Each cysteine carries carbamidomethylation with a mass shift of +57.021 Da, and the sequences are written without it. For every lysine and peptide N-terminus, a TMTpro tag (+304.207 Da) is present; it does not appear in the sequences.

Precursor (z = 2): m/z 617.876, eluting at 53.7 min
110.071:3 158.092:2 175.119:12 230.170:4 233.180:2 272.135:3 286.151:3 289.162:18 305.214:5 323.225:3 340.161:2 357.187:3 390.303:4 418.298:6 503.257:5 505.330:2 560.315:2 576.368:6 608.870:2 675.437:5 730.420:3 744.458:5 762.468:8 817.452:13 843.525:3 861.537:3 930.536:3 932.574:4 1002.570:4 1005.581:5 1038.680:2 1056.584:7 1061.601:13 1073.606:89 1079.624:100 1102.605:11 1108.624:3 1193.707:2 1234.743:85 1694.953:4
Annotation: 175.119 y1 +R, 560.315 y5, 730.420 y7 +AV, 817.452 y8 +S, 418.298 b1 +I, 505.330 b2 +S, 576.368 b3 +A, 675.437 b4 +V, 762.468 b5 +S, 861.537 b6 +V, 932.574 b7 +A, 158.092 y1-17, 286.151 y2-17, 357.187 y3-17, 744.458 b5-18, 843.525 b6-18, 390.303 a1, 608.870 parent-18(2+), 1234.743 parent, 305.214 intact tag
Best hit: ISAVSVAQR
Probability correct: 99%
Formula: C47[13C]7H96N14[15N]2O16
Monoisotopic mass: 1233.7366 Da
Explained intensity: 38%
Bond coverage: 8 of 8
Protein match: ATP-dependent RNA helicase DHX30 (Dhx30, Q5BJS0)
Neutral mass: 1233.737 Da
Stretches of unproven order: none

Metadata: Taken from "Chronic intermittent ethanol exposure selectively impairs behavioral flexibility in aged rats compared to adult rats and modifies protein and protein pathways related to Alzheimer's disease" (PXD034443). Taxon: Rattus norvegicus. Experimental condition: material: hippocampus; time: young adult (8 weeks old at start); tmt mix: ethanol gavage and water gavage rats; fraction: 8. Digested with trypsin. Instrument of acquisition: Q Exactive HF.